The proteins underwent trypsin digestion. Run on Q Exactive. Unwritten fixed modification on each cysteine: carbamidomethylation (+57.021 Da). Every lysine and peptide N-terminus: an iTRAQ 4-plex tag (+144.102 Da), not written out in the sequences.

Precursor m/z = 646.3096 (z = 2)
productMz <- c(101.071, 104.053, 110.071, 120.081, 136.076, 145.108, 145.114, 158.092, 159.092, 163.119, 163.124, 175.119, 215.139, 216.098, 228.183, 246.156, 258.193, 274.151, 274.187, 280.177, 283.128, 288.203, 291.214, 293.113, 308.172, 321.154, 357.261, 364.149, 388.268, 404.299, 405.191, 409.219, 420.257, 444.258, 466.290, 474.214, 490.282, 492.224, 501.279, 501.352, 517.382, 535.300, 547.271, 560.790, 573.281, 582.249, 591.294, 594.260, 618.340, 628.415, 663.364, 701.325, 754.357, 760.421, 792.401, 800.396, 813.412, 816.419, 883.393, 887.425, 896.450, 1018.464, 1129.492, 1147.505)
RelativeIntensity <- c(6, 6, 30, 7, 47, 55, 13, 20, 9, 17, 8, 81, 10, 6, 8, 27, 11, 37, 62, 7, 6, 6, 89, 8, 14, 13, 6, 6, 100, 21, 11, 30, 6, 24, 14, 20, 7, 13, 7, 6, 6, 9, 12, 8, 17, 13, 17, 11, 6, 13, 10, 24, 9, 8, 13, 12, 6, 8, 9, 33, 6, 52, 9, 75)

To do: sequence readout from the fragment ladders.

Charge 2+ and m/z 646.3096 put the neutral mass of the precursor at 1290.605 Da.

y series, read from the C-terminus, starting from water plus a proton (19.018):
y1 175.119: +156.101 = R
y3 409.219: +234.100 = maybe A + Y, or F + S, or H + P; order not shown
y5 701.325: +292.106 = maybe E + Y; order not shown
y6 800.396: +99.071 = V
y7 887.425: +87.029 = S
y8 1018.464: +131.039 = M
From the final y ion to the whole peptide (MH+): 273.15 = E with the terminal +144.10

b series, read from the N-terminus, beginning at a proton (1.007):
b1 274.151: +273.144 = E with the terminal +144.10
b2 405.191: +131.040 = M
b3 492.224: +87.033 = S
b4 591.294: +99.070 = V
b5 754.357: +163.063 = Y
b6 883.393: +129.036 = E
Remainder from the last b ion to MH+ minus water: 390.21 = an unread stretch

From these steps alone: EMSVYE<234.100>R.

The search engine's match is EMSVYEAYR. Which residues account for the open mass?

- AY: calculated 234.100, observed 234.100
Peptide mass: 1290.604 Da (calculated).

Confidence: confident, 99%
Marked peaks:
y1: 175.12
y3: 409.22
y5: 701.33
y6: 800.40
y7: 887.43
y8: 1018.46
b1: 274.15
b2: 405.19
b3: 492.22
b4: 591.29
b5: 754.36
b6: 883.39
y1-NH3: 158.09
y2-NH3: 321.15
b3-H2O: 474.21
b4-H2O: 573.28
a1: 246.16
internal YEA: 364.15
M immonium: 104.05
Y immonium: 136.08
cleaved tag: 145.11